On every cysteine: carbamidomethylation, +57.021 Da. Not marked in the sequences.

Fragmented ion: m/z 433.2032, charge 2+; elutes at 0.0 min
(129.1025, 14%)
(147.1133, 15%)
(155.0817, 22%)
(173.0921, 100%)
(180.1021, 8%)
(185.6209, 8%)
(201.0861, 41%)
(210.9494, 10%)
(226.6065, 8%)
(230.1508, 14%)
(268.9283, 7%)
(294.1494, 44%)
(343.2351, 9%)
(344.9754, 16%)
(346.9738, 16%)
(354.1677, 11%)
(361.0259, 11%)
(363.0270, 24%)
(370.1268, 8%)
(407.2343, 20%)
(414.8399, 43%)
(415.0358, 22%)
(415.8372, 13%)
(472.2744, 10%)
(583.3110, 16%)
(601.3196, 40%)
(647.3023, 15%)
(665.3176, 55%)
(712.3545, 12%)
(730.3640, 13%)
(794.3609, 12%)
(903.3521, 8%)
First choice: AEEEIM[+15.9949]K
ID confidence: secure
Modified residues: oxidation on M6 | Intensity explained: 61% | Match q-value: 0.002 | Taxon: Homo sapiens | Measured neutral mass: 864.392 Da | Order taken from the database: none
Assignments: a2 (173.0921); y5 (665.3176); y2 (294.1494); b2 (201.0861); y5-CH4SO (601.3196); y3 (407.2343); y5-H2O (647.3023); y1 (147.1133); y2-CH4SO (230.1508); y1-H2O (129.1025); y6-CH4SO (730.3640); y6 (794.3609); y4-CH4SO (472.2744); y3-CH4SO (343.2351)

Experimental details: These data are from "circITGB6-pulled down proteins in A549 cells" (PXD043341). The sample derives from Homo sapiens. The sample: strain: A549; material: cell lysate pull-down eluate. Digestion: trypsin. The instrument in this experiment was Q Exactive; ions were fragmented by HCD.